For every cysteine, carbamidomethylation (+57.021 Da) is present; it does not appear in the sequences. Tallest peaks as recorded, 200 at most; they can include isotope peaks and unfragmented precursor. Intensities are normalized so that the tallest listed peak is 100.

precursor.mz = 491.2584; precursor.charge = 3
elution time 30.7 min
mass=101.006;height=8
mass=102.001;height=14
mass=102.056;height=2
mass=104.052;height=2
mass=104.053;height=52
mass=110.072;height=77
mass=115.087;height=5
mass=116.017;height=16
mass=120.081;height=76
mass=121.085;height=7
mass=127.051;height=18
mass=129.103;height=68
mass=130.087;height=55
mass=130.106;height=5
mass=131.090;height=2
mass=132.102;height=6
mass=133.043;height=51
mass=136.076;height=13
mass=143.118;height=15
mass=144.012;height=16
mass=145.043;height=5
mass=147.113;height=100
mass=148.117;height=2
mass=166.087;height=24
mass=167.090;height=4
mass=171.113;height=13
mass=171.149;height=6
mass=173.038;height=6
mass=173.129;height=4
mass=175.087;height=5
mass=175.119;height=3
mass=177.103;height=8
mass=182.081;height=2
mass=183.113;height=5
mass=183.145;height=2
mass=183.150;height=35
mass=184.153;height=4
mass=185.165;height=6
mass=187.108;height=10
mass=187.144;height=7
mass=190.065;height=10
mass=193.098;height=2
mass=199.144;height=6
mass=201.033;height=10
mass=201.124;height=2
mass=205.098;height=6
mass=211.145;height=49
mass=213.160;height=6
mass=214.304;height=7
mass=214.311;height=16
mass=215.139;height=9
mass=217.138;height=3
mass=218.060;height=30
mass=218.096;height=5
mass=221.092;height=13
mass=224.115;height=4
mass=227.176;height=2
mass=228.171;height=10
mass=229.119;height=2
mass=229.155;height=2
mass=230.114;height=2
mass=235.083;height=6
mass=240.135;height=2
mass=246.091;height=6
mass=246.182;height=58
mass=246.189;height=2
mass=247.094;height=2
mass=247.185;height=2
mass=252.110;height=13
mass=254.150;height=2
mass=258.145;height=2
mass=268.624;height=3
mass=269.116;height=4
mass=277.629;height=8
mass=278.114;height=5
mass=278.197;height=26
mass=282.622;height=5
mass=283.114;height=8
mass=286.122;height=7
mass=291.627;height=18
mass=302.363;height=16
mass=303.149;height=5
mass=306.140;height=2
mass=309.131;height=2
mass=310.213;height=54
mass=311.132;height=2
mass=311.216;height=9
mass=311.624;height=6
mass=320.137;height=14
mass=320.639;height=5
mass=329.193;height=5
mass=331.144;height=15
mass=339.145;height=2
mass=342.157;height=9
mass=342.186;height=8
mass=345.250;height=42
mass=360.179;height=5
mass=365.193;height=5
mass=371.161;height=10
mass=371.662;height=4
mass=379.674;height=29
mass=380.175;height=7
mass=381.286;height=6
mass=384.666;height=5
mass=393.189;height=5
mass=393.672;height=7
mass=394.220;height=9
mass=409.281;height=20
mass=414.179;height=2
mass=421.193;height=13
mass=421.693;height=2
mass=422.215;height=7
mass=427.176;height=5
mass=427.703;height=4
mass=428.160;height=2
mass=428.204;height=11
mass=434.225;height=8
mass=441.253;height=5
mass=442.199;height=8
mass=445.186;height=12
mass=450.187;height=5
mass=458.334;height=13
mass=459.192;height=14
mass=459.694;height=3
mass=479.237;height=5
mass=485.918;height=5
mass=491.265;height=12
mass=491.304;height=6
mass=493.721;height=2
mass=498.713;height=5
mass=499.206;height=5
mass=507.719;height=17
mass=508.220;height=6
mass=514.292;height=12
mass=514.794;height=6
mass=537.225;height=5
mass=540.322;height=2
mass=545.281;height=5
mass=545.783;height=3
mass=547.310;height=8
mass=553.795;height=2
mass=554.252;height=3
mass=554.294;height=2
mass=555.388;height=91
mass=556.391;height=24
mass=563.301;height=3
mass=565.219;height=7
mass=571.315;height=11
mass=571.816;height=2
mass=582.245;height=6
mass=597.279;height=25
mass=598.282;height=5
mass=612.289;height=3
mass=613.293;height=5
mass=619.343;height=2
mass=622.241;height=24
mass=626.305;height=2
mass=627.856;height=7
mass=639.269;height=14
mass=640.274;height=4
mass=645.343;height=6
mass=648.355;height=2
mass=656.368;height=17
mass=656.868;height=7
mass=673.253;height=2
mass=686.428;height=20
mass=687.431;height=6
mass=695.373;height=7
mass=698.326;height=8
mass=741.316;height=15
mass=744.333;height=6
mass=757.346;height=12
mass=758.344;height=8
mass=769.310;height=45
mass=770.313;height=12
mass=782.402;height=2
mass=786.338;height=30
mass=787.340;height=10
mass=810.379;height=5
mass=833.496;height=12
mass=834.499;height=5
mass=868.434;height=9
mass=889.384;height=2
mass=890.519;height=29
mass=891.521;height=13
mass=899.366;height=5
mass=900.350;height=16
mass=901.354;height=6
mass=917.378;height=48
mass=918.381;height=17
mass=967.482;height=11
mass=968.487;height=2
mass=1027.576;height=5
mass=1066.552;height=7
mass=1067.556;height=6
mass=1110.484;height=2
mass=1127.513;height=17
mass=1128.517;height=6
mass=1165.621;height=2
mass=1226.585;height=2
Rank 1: CGINHGFMPIVVK - 0.99
Elemental formula: C66H106N18O16S2; Calculated mass: 1470.7476 Da; Precursor error: +3.9 ppm; Matched intensity: 72%; Cleavages seen: 12 of 12; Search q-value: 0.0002; Observed mass: 1470.753 Da; Order taken from the database: none
Peak assignments: M immonium = 104.053, H immonium = 110.072, F immonium = 120.081, F immonium M+1 = 121.085, y1-H2O = 129.103, y1-NH3 = 130.087, y1-H2O M+1 = 130.106, y1-NH3 M+1 = 131.090, a1 = 133.043, internal GI-CO = 143.118, y1 = 147.113, y1 M+1 = 148.117, internal GI = 171.113, internal VV-CO = 171.149, y3²⁺ = 173.129, internal GF-CO = 177.103, internal PI-CO = 183.150, internal PI-CO M+1 = 184.153, internal IV-CO = 185.165, a2 = 190.065, internal VV = 199.144, internal GF = 205.098, internal PI = 211.145, internal IV = 213.160, b2 = 218.060, internal NH-CO = 224.115, y2-H2O = 228.171, y2-NH3 = 229.155, y2 = 246.182, y2 M+1 = 247.185, internal NH = 252.110, y5²⁺ = 278.197, b5-H2O²⁺ = 282.622, b5-NH3²⁺ = 283.114, b5²⁺ = 291.627, a3 = 303.149, internal NHG = 309.131, internal PIV = 310.213, b6-H2O²⁺ = 311.132, internal PIV M+1 = 311.216, b6-NH3²⁺ = 311.624, b6²⁺ = 320.137, b6²⁺ M+1 = 320.639, b3 = 331.144, internal HGF = 342.157, internal MPI = 342.186, y3 = 345.250, internal INH = 365.193, b7-H2O²⁺ = 384.666, b7²⁺ = 393.672, internal PIVV = 409.281, internal GINH = 422.215, b4-H2O = 427.176, b4-NH3 = 428.160, internal MPIV = 441.253, b4 = 445.186, b8-H2O²⁺ = 450.187, y4 = 458.334, b8²⁺ = 459.192, b8²⁺ M+1 = 459.694, b9-H2O²⁺ = 498.713, b9-NH3²⁺ = 499.206, b9²⁺ = 507.719, b9²⁺ M+1 = 508.220, y9²⁺ = 514.292, y9²⁺ M+1 = 514.794, a5 = 554.252, y5 = 555.388, y5 M+1 = 556.391, b5-NH3 = 565.219, y10²⁺ = 571.315, y10²⁺ M+1 = 571.816, b5 = 582.245, y11-NH3²⁺ = 619.343, b6-NH3 = 622.241, y11²⁺ = 627.856, b6 = 639.269, b6 M+1 = 640.274, y12²⁺ = 656.368, y12²⁺ M+1 = 656.868, y6 = 686.428, y6 M+1 = 687.431, a7 = 758.344, b7-NH3 = 769.310, b7-NH3 M+1 = 770.313, b7 = 786.338, b7 M+1 = 787.340, y7 = 833.496, y7 M+1 = 834.499, a8 = 889.384, y8 = 890.519, y8 M+1 = 891.521, b8-H2O = 899.366, b8-NH3 = 900.350, b8-NH3 M+1 = 901.354, b8 = 917.378, b8 M+1 = 918.381, y9 = 1027.576, b10-NH3 = 1110.484, b10 = 1127.513, b10 M+1 = 1128.517, b11 = 1226.585

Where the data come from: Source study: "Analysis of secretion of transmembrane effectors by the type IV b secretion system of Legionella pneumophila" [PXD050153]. The sample was taken from Legionella pneumophila. Proteolysis was carried out with trypsin. Run on Q Exactive, fragmented with HCD.